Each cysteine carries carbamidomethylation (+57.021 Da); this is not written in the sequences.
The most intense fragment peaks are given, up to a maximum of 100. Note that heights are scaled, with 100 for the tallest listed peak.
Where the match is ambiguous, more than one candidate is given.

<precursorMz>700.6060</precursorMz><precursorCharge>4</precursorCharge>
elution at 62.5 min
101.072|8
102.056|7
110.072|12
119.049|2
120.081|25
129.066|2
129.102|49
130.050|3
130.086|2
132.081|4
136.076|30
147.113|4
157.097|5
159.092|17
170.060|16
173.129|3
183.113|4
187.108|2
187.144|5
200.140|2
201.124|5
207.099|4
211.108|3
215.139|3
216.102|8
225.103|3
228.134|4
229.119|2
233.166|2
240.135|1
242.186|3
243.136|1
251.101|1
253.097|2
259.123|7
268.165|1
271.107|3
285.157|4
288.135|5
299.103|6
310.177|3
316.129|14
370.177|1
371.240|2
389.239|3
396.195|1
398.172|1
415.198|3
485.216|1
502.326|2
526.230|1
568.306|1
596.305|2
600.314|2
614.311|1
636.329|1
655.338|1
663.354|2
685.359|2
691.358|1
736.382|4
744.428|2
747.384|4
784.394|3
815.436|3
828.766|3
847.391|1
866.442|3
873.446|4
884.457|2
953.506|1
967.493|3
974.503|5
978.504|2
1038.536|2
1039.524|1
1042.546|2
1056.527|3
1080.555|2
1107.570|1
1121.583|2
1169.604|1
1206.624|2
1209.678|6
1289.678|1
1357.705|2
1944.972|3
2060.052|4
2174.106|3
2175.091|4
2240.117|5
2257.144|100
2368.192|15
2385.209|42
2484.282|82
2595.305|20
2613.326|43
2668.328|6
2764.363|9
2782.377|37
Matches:
- WEVQPATFRCVTDRLAIQFGNYK 0.90
Mods: only the fixed ones
Elemental formula: C127H191N35O35S
Precursor mass error: -0.5 ppm
Share of listed intensity explained: 68%
Protein match: Biglycan (Bgn, P28653)
Residues: 346-368
Protein's organism: Mus musculus
Measured neutral mass: 2798.395 Da
Peak identities:
- 101.072: imm(Q)
- 102.056: imm(E)
- 120.081: imm(F)
- 129.102: y1-H2O
- 130.086: y1-NH3
- 136.076: imm(Y)
- 147.113: y1
- 159.092: imm(W)
- 173.129: internal VT-CO
- 183.113: internal VT-H2O
- 200.140: internal VQ-CO
- 201.124: internal VT
- 211.108: internal EV-H2O
- 228.134: internal VQ
- 229.119: internal EV
- 288.135: a2
- 310.177: y2
- 316.129: b2
- 370.177: y6-NH3++
- 415.198: b3
- 526.230: b4-NH3
- 828.766: y21+++
- 1080.555: y18++
- 1209.678: y10
- 2240.117: y19-NH3
- 2257.144: y19
- 2368.192: y20-NH3
- 2385.209: y20
- 2484.282: y21
- 2595.305: y22-H2O
- 2613.326: y22

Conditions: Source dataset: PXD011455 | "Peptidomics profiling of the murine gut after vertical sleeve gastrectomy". The sample is from Mus musculus. Conditions of this sample: extract: 80% acetonitrile supernatant, HLB solid phase extraction, reduced and alkylated peptides. The peptides were measured without protease digestion. Data were collected on Q Exactive.